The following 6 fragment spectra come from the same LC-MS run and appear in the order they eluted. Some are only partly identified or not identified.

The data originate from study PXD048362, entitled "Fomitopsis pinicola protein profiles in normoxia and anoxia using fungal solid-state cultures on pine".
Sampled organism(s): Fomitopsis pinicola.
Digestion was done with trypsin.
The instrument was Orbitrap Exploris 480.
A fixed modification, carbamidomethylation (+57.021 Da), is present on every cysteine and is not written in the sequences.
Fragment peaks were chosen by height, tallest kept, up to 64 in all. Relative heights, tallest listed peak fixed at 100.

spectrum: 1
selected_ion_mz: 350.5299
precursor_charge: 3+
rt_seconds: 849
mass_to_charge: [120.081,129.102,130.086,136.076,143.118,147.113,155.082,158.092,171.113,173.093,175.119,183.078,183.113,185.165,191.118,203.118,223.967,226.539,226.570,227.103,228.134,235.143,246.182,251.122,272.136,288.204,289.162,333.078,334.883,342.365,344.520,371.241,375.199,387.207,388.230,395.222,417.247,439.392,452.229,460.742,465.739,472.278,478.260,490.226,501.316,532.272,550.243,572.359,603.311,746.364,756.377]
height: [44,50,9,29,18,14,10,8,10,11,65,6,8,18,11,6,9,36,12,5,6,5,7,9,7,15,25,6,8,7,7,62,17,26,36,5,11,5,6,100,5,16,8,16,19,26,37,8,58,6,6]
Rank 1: unknown

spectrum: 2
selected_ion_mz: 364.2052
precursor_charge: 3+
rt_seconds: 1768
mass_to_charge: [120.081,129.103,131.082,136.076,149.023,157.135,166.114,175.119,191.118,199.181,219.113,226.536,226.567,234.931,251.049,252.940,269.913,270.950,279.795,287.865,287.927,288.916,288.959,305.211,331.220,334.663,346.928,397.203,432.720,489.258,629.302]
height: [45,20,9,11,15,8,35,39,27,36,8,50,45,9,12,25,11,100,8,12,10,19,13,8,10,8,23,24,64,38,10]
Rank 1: ILAFEADRR (prob. 85%)
Calculated mass: 1089.5931 Da | Cleavages seen: 5 of 8
Ions assigned: 432.720 [y7(2+)] | 120.081 [imm F] | 175.119 [y1] | 489.258 [y8(2+)] | 199.181 [a2] | 166.114 [y2(2+)] | 191.118 [int. AF-CO] | 397.203 [y6(2+)] | 629.302 [y5-NH3] | 331.220 [y2] | 219.113 [int. AF]

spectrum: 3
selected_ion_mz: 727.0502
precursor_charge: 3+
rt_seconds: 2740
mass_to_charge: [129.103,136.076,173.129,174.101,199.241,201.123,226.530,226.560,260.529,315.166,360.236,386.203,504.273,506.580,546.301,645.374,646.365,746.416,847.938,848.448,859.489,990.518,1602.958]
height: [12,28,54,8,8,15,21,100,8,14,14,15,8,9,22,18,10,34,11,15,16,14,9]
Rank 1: no reliable match

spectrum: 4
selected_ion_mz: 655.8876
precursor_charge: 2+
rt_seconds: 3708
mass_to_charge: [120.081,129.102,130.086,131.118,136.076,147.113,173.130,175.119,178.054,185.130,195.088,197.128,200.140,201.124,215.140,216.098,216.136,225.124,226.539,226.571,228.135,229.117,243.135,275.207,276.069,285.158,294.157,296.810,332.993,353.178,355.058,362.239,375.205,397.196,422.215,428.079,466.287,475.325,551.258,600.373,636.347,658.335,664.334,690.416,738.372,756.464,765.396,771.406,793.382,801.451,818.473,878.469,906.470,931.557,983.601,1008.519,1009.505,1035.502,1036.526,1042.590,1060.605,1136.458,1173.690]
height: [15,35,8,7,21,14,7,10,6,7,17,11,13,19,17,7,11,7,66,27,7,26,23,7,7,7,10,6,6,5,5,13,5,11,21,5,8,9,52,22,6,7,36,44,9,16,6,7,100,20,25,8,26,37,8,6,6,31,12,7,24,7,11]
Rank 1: VEVNLGVPVVASK (prob. 85%)
Calculated mass: 1309.7606 Da | Cleavages seen: 4 of 12
Ions assigned: 129.102 [y1-H2O] | 229.117 [b2] | 1060.605 [b11-NH3] | 600.373 [y6] | 201.124 [a2] | 756.464 [y8] | 147.113 [y1] | 216.136 [y2-H2O] | 130.086 [y1-NH3]
Further peaks fit a co-eluting peptide: HGVQELEIELQSQLSKK/3 at m/z 656.03, with 195.088 [b2] | 275.207 [y2] | 294.157 [b3] | 362.239 [y3] | 422.215 [b4] | 475.325 [y4] | 551.258 [b5] | 690.416 [y6] | 793.382 [b7] | 818.473 [y7] | 906.470 [b8] | 931.557 [y8] | 1173.690 [y10]

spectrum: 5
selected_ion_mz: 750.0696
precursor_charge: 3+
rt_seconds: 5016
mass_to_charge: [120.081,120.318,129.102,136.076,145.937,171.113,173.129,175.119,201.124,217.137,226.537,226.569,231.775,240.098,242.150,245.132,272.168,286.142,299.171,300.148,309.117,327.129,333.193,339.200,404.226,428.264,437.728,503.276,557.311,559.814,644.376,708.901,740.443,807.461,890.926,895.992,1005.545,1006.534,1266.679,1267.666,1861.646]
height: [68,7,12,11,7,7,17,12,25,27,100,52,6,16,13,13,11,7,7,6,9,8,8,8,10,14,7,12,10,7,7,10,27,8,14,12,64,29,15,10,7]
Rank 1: LVHELLADNLRQWREEAR (prob. 30%)
Ions assigned: 1005.545 [b9] | 175.119 [y1] | 503.276 [b9(2+)] | 559.814 [b10(2+)]

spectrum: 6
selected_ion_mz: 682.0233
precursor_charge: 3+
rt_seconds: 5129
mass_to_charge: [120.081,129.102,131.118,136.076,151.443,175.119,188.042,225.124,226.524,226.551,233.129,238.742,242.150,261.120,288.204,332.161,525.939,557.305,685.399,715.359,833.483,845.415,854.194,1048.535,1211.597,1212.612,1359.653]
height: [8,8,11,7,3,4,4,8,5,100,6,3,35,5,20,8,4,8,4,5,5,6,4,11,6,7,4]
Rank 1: no peptide assigned